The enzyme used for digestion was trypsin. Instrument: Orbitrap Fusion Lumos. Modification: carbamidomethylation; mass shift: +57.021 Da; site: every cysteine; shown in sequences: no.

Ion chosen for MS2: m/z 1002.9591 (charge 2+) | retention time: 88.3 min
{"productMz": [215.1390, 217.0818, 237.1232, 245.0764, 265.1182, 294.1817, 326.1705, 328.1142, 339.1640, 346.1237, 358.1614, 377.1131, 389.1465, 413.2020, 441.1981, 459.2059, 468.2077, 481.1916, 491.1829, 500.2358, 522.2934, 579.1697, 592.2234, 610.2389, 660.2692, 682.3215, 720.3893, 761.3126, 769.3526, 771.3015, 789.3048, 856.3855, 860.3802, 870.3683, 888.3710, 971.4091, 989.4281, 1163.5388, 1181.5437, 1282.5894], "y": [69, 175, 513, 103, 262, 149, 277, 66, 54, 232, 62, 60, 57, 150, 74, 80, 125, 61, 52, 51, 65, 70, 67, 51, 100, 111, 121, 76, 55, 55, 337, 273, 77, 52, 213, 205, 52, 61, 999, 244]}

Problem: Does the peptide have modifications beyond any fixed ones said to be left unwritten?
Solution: Nope.

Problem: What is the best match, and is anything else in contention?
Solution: TYTDELTPLDSSCEVFK
Chance of being right: 0.99
Next best: none

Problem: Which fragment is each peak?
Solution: 294.1817 y2 +FK, 522.2934 y4 +EV, 682.3215 y5 +C, 769.3526 y6 +S, 856.3855 y7 +S, 971.4091 y8 +D, 1181.5437 y10 +PL, 1282.5894 y11 +T, 265.1182 b2 +TY, 481.1916 b4 +TD, 610.2389 b5 +E, 1163.5388 y10-H2O, 592.2234 b5-H2O, 237.1232 a2, 215.1390 internal LT, 217.0818 internal TD, 245.0764 internal DE, 326.1705 internal PLD, 328.1142 internal TDE-H2O, 346.1237 internal TDE, 358.1614 internal DEL, 377.1131 internal SCE, 389.1465 internal CEV, 413.2020 internal PLDS, 459.2059 internal TDEL, 500.2358 internal PLDSS, 660.2692 internal PLDSSC

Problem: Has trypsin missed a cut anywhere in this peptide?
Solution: Zero missed sites.

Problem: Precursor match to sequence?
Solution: From the calculated m/z, 1002.9590, an error of +0.1 ppm follows.

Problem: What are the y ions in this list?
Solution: y2, y4, y5, y6, y7, y8, y10 and y11.